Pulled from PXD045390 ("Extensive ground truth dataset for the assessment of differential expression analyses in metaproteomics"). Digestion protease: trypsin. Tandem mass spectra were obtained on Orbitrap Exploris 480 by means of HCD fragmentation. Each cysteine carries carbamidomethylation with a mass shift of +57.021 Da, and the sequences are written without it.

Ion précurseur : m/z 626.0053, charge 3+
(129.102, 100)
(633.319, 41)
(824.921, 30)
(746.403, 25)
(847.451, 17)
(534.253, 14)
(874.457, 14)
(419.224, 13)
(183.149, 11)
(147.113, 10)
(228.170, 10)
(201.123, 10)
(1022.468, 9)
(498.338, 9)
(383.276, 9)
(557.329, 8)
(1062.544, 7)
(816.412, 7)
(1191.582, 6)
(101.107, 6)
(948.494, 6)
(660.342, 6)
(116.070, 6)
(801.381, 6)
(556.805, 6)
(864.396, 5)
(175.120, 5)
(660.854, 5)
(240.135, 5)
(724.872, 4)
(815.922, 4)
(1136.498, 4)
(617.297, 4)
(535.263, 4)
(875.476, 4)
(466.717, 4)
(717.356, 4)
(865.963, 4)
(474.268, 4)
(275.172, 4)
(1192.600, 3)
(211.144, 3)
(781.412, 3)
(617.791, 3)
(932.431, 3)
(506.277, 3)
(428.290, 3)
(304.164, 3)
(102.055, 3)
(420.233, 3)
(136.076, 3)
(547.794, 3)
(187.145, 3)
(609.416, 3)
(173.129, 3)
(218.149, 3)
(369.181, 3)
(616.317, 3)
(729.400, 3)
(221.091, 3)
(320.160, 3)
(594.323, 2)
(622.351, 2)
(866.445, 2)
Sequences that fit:
1. KVSIEKENTTIVDGSGAK 99%
Molecular formula: C79H138N22O30
Monoisotopic mass: 1874.9949 Da
Share of listed intensity explained: 72%
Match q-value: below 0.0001
Measured neutral mass: 1874.994 Da
Peak assignments:
a1+	101.107
immonium E	102.055
y1-H2O+	129.102
y1+	147.113
y2-NH3+	201.123
b2-NH3+	211.144
y2+	218.149
b2+	228.170
y3+	275.172
y5+	419.224
b4+	428.290
b9-H2O++	506.277
y6+	534.253
b10-H2O++	556.805
b5+	557.329
b11++	622.351
y7+	633.319
y13++	660.342
y14++	724.872
b13++	729.400
y8+	746.403
y15++	781.412
y16-H2O++	815.922
y16-NH3++	816.412
y16++	824.921
y9+	847.451
y17++	874.457
y10+	948.494
y11+	1062.544
y12+	1191.582